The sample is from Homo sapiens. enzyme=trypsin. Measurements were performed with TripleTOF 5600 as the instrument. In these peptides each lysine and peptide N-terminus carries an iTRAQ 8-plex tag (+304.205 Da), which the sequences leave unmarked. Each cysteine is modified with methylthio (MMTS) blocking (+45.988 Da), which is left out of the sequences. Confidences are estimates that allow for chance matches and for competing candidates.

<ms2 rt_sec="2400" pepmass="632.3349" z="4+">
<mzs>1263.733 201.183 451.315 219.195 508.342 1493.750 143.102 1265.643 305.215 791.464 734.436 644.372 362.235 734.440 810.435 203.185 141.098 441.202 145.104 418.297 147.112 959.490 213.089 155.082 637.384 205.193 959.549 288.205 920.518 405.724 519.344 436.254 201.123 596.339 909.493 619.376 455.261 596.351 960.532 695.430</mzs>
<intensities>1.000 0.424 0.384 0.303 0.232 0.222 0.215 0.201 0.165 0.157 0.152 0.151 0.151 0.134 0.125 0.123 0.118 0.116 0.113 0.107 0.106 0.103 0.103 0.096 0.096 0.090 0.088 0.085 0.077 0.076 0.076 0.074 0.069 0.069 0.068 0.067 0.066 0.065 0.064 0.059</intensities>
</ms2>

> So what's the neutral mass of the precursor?
M = (m/z − 1.00728) × 4 = 2525.310 Da.

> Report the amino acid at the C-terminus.
It is lysine (K).

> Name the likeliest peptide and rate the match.
GPHVDVSGPDIDIEGPEGK, firm, 99%

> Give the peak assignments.
intact tag: 305.215
b1: 362.235
b5++: 405.724
PDID internal: 441.202
y1: 451.315
b6++: 455.261
y2: 508.342
b3: 596.351
y3-H2O: 619.376
y3: 637.384
y4: 734.436
y5: 791.464
b5: 810.435
b6: 909.493
b10: 1265.643
b12: 1493.750

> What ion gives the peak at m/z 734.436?
m/z 734.436 is y4: the last 4 residues (PEGK), charge 1+.

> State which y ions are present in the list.
y1, y2, y3, y4 and y5.

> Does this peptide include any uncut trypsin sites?
There are none.